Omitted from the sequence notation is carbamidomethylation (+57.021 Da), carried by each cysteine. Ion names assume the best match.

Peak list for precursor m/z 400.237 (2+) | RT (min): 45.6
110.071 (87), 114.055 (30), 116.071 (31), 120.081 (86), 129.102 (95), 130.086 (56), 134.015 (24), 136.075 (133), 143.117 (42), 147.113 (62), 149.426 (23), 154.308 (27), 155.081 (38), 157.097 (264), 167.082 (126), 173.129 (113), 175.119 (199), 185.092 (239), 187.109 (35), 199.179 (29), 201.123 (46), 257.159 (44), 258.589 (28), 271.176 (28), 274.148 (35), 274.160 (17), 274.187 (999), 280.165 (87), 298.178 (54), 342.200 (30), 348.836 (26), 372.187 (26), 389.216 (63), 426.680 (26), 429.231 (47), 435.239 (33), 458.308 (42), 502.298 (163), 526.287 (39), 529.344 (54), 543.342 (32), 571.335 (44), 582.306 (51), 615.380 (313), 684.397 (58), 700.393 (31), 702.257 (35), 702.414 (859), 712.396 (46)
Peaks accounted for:
m/z 175.119: y1
m/z 274.187: y2
m/z 389.216: y3
m/z 502.298: y4
m/z 615.380: y5
m/z 702.414: y6
m/z 185.092: b2
m/z 298.178: b3
m/z 526.287: b5
m/z 257.159: y2-17
m/z 372.187: y3-17
m/z 684.397: y6-18
m/z 167.082: b2-18
m/z 280.165: b3-18
m/z 157.097: a2
m/z 173.129: internal-SL-28
m/z 201.123: internal-SL
m/z 342.200: internal-LLD
m/z 429.231: internal-SLLD
Possible peptides:
  PSLLDVR - 99%
PTMs: none | Monoisotopic mass: 798.4600 Da | Intensity explained: 74% | Backbone bonds with an ion: 6 of 6 | Precursor neutral mass: 798.459 Da | Residues whose order the peaks leave open: none

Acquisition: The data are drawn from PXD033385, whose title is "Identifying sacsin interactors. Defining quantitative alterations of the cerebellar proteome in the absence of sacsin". Species in the dataset: Homo sapiens and Mus musculus. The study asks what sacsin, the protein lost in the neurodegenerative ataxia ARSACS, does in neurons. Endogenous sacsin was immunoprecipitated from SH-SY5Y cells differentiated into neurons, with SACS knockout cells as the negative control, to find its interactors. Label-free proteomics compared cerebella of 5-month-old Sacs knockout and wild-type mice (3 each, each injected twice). Experimental condition: strain: C57BL/6; material: cerebellum; genotype: Sacs knockout; extract: whole tissue lysate (8 M urea); method: Orbitrap Exploris 480. Proteolytic enzyme: trypsin. Precursors were fragmented using HCD.